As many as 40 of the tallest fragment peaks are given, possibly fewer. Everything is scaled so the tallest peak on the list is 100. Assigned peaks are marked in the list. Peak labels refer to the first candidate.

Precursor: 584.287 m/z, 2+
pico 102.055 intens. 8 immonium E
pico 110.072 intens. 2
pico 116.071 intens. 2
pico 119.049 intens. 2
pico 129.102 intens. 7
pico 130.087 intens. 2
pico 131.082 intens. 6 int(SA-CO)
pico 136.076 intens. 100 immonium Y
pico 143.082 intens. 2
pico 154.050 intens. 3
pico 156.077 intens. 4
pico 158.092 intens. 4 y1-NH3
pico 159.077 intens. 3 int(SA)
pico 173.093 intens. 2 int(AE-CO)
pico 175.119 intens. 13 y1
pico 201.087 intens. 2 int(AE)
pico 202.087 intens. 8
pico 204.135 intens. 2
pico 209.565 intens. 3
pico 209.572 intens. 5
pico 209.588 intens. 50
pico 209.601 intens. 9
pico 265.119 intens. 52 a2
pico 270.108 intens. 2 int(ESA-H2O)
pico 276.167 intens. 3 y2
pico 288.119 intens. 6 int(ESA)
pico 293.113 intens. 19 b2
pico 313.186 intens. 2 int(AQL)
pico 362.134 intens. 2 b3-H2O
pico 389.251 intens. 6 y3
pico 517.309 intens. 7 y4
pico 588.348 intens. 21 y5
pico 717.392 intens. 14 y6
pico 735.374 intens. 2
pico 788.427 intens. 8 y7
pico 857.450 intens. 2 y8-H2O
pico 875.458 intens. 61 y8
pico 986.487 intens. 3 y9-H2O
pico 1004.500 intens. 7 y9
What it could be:
  YESAEAQLTR, probability 99%
Mods: none | Molecular formula: C49H78N14O19 | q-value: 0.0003 | Neutral mass: 1166.559 Da

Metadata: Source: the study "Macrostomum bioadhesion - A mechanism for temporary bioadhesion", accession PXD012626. Species sampled: Macrostomum lignano. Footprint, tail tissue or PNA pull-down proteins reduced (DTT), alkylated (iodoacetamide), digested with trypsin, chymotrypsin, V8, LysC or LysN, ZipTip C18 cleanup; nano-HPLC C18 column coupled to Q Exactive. Sample details: strain: DV1; material: tail tissue; extract: deglycosylated. Proteolysis: trypsin. Instrument = Q Exactive; fragmentation = HCD.